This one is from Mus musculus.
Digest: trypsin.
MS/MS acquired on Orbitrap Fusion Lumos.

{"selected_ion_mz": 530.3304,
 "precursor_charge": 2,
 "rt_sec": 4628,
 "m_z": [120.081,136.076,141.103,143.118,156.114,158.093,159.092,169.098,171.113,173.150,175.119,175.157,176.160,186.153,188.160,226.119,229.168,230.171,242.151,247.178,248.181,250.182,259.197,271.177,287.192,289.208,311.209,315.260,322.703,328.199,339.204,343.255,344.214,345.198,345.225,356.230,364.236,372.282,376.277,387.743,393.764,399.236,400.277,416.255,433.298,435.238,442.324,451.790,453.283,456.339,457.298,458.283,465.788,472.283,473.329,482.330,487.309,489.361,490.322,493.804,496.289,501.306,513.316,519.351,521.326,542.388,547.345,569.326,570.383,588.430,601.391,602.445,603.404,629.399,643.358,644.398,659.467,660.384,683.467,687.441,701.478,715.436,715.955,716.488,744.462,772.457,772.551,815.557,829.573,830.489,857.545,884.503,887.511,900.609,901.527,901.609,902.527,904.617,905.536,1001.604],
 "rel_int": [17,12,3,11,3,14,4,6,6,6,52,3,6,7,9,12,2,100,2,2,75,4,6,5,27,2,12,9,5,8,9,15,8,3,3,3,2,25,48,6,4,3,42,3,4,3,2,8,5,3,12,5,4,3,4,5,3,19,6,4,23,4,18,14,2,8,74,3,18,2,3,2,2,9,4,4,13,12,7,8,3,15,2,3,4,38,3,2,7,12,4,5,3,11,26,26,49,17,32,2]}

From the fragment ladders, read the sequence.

The 2+ precursor ion, m/z 530.3304, has neutral mass 1058.646 Da.

y ions read from the C-terminal end; the starting point is water plus a proton (19.018):
y1 175.119: +156.101 = R
y3 345.225: +170.106 = a mass that would fit A + V, or G + L/I
y5 513.316: +168.091 = a mass that would fit A + P
y6 660.384: +147.068 = F
What remains between the final y ion and the whole peptide (MH+)? 399.27 = a mass that would fit A + V, or G + L/I, after taking off the terminal +229.16

b series from the N-terminal end, starting value H+ (1.007):
b1 287.192: +286.185 = G with the terminal +229.16
b2 400.277: +113.085 = L/I
b3 547.345: +147.068 = F
b4 644.398: +97.053 = P
b5 715.436: +71.038 = A
b6 772.457: +57.021 = G
Beyond the last b ion, up to the whole peptide (MH+, less water): 269.19 = a mass that would fit L/I + R

Across the two ladders, b 772.457 to the complement of y 175.119: 113.08 = L/I

Matched to [TMT6plex]-GLFPAGIR, 1058.644 Da calc. These steps cannot tell L from I.

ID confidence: 99%
Fragment annotation: 175.119 y1 | 345.225 y3 | 513.316 y5 | 660.384 y6 | 287.192 b1 | 400.277 b2 | 547.345 b3 | 644.398 b4 | 715.436 b5 | 772.457 b6 | 158.093 y1-NH3 | 271.177 y2-NH3 | 328.199 y3-NH3 | 399.236 y4-NH3 | 496.289 y5-NH3 | 643.358 y6-NH3 | 259.197 a1 | 372.282 a2 | 519.351 a3 | 687.441 a5 | 744.462 a6 | 521.326 precursor-H2O++ | 226.119 PAG internal | 242.151 AGI internal | 339.204 PAGI internal | 120.081 Imm-F | 230.171 cleaved tag